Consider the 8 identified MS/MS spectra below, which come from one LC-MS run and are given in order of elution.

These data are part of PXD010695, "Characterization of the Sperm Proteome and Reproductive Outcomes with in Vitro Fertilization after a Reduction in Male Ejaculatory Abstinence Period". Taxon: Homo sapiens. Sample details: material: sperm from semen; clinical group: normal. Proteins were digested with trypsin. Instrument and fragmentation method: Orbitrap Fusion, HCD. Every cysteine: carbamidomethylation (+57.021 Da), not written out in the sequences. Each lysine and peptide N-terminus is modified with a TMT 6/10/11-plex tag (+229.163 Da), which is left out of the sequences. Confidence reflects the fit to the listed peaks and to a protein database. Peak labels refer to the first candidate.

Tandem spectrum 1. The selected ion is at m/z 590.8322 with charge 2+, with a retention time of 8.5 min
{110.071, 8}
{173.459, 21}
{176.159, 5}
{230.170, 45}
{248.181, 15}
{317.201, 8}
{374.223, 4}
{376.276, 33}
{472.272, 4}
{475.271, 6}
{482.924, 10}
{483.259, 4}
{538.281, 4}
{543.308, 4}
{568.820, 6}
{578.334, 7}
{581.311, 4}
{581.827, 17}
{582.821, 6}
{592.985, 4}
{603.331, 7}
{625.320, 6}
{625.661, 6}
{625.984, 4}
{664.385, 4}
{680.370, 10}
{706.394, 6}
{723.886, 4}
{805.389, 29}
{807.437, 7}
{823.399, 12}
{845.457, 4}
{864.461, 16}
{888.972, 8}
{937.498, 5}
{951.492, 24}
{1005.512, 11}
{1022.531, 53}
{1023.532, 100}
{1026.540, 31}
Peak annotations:
376.28  y1 +K
578.33  y3 +SD
706.39  y4 +Q
807.44  y5 +T
864.46  y6 +G
317.20  b1 +S
374.22  b2 +G
475.27  b3 +T
603.33  b4 +Q
805.39  b6 +SD
581.83  p-H2O²⁺
230.17  whole tag
Proposed sequence: SGTQSDK 0.99

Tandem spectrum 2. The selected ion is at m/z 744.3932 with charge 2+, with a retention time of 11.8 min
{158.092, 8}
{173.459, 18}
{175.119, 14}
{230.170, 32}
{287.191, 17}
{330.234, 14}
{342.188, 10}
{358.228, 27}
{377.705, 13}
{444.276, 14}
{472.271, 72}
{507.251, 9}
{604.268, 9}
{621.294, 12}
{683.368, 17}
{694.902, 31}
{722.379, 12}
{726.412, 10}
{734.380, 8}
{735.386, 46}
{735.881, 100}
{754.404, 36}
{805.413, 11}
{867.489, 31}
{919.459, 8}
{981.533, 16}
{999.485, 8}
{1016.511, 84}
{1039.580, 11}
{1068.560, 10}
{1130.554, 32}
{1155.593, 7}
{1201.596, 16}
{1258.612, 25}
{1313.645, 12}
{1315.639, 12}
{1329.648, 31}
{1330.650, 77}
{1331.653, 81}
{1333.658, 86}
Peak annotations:
175.12  y1 +R
507.25  y5
621.29  y6 +N
734.38  y7 +I
805.41  y8 +A
919.46  y9 +N
1016.51  y10 +P
1130.55  y11 +N
1201.60  y12 +A
287.19  b1 +G
358.23  b2 +A
472.27  b3 +N
683.37  b5 +PN
754.40  b6 +A
867.49  b7 +I
981.53  b8 +N
1068.56  b9 +S
1155.59  b10 +S
158.09  y1-NH3
604.27  y6-NH3
999.49  y10-NH3
330.23  a2
444.28  a3
726.41  a6
735.39  p-H2O²⁺
735.88  p-NH3²⁺
230.17  whole tag
Proposed sequence: GANPNAINSSTGR 0.99

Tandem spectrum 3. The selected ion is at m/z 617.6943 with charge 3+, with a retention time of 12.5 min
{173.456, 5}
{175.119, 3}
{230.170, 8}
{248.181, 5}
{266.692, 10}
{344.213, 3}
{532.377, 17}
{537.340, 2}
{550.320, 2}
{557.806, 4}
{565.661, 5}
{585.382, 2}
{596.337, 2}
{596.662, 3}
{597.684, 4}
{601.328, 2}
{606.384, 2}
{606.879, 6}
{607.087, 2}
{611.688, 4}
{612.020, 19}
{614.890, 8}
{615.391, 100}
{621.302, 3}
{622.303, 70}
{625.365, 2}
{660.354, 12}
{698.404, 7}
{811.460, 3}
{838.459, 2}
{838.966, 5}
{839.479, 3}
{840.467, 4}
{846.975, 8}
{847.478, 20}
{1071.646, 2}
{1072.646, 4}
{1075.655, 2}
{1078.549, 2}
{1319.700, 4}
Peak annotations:
175.12  y1 +R
532.38  y2 +K
266.69  y2²⁺
615.39  y6²⁺
344.21  b1 +N
622.30  b3 +YD
1319.70  b7
660.35  b7²⁺
606.38  y6-H2O²⁺
606.88  y6-NH3²⁺
611.69  p-H2O³⁺
612.02  p-NH3³⁺
698.40  int DPQK
230.17  whole tag
Proposed sequence: NYDPQKDKR 0.95

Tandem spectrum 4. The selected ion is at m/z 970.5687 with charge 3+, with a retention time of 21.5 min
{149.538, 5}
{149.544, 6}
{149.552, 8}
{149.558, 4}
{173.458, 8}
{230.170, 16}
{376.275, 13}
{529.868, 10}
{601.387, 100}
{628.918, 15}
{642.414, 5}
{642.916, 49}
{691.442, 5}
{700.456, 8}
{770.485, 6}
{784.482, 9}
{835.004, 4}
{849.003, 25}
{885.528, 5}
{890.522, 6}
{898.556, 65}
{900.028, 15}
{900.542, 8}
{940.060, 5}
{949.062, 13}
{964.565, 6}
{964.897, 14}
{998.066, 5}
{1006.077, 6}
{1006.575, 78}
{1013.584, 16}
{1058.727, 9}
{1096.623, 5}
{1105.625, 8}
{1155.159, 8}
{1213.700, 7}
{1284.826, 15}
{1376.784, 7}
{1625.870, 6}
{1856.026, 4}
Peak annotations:
376.28  y1 +K
601.39  y3 +PQ
700.46  y4 +V
898.56  y6 +PT
1013.58  y7 +D
1213.70  y9 +TV
1625.87  y12 +PWE
1058.73  b3 +KKN
529.87  b3²⁺
1284.83  b5 +PE
642.92  b5²⁺
691.44  b6²⁺ +P
784.48  b7²⁺ +W
849.00  b8²⁺ +E
949.06  b10²⁺ +TV
1006.58  b11²⁺ +D
1105.63  b13²⁺ +PT
1155.16  b14²⁺ +V
890.52  b9-H2O²⁺
940.06  b10-H2O²⁺
998.07  b11-NH3²⁺
1096.62  b13-H2O²⁺
964.57  p-H2O³⁺
964.90  p-NH3³⁺
230.17  whole tag
Proposed sequence: KKNPEPWETVDPTVPQK 0.99

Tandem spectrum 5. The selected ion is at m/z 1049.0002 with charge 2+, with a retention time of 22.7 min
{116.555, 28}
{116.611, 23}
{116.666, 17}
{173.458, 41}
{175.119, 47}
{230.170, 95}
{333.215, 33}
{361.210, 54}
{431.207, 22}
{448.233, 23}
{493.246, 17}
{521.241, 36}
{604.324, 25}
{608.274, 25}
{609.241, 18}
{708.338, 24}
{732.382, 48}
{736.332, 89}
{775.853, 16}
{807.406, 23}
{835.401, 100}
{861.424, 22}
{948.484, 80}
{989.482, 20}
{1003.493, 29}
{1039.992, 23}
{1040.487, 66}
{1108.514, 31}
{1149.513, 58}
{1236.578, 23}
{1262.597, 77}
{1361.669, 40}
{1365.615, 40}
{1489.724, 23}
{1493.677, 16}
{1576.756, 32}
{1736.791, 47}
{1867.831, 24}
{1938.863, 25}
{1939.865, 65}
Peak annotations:
175.12  y1 +R
448.23  y3 +CI
604.32  y5 +GV
732.38  y6 +Q
861.42  y7 +E
989.48  y8 +Q
1149.51  y9 +C
1262.60  y10 +L
1361.67  y11 +V
1489.72  y12 +Q
1576.76  y13 +S
1736.79  y14 +C
361.21  b1 +M
521.24  b2 +C
608.27  b3 +S
736.33  b4 +Q
835.40  b5 +V
948.48  b6 +L
1108.51  b7 +C
1236.58  b8 +Q
1365.62  b9 +E
1493.68  b10 +Q
431.21  y3-NH3
333.22  a1
493.25  a2
708.34  a4
807.41  a5
1039.99  p-H2O²⁺
1040.49  p-NH3²⁺
230.17  whole tag
Proposed sequence: MCSQVLCQEQGVCIR 0.99

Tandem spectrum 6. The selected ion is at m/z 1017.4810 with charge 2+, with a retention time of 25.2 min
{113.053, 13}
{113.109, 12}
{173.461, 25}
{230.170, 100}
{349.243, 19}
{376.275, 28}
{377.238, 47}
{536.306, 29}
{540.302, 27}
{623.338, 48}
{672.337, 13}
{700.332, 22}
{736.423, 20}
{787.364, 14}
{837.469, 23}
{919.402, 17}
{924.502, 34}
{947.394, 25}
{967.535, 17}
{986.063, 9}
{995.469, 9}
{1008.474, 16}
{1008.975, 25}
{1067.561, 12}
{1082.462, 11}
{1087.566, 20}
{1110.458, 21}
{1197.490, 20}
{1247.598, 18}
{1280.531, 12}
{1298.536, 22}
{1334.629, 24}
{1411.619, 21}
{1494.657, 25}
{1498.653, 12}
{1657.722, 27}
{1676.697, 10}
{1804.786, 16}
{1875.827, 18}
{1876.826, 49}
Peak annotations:
376.28  y1 +K
536.31  y2 +C
623.34  y3 +S
736.42  y4 +L
837.47  y5 +T
924.50  y6 +S
1087.57  y7 +Y
1247.60  y8 +C
1334.63  y9 +S
1494.66  y10 +C
1657.72  y11 +Y
377.24  b1 +F
540.30  b2 +Y
700.33  b3 +C
787.36  b4 +S
947.39  b5 +C
1110.46  b6 +Y
1197.49  b7 +S
1298.54  b8 +T
1411.62  b9 +L
1498.65  b10 +S
1280.53  b8-H2O
349.24  a1
672.34  a3
919.40  a5
1082.46  a6
1008.47  p-H2O²⁺
1008.98  p-NH3²⁺
230.17  whole tag
Proposed sequence: FYCSCYSTLSCK 0.99

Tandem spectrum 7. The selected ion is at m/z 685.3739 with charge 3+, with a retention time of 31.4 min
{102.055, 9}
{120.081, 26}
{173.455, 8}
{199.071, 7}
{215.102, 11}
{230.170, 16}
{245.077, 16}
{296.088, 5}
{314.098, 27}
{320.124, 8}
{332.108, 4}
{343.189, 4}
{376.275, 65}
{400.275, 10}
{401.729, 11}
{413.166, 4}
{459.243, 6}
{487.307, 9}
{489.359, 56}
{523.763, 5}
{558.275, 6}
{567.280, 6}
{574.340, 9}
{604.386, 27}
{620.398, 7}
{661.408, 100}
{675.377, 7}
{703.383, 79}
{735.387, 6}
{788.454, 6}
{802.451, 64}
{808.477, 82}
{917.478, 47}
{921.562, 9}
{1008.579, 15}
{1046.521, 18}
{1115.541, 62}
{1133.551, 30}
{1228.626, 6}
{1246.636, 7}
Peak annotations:
376.28  y1 +K
489.36  y2 +I
604.39  y3 +D
661.41  y4 +G
808.48  y5 +F
921.56  y6 +L
400.28  b2 +AV
487.31  b3 +S
574.34  b4 +S
703.38  b5 +E
802.45  b6 +V
917.48  b7 +D
1046.52  b8 +E
1133.55  b9 +S
1246.64  b10 +L
1115.54  b9-H2O
1228.63  b10-H2O
215.10  int VD
245.08  int DE
314.10  int DES-H2O
320.12  int FGD
332.11  int DES
102.06  E immonium
120.08  F immonium
230.17  whole tag
Proposed sequence: AVSSEVDESLFGDIK 0.99

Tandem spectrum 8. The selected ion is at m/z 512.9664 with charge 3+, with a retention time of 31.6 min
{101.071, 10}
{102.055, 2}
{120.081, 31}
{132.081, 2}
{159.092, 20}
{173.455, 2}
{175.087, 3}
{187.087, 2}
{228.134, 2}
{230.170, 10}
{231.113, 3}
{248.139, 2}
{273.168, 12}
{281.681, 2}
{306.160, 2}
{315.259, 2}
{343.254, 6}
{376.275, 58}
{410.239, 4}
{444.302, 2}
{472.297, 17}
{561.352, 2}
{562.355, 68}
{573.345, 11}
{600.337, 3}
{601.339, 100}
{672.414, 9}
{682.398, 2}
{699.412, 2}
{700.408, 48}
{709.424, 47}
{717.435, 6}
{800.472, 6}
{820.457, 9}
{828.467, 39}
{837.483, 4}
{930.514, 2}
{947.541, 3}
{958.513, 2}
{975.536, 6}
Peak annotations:
376.28  y1 +K
562.36  y2 +W
281.68  y2²⁺
709.42  y3 +F
837.48  y4 +Q
343.25  b1 +L
472.30  b2 +E
601.34  b3 +E
700.41  b4 +V
828.47  b5 +Q
975.54  b6 +F
273.17  y2-NH3²⁺
820.46  y4-NH3
682.40  b4-H2O
958.51  b6-NH3
315.26  a1
444.30  a2
573.35  a3
672.41  a4
800.47  a5
947.54  a6
228.13  int VQ
101.07  Q immonium
102.06  E immonium
120.08  F immonium
159.09  W immonium
230.17  whole tag
Proposed sequence: LEEVQFWK 0.99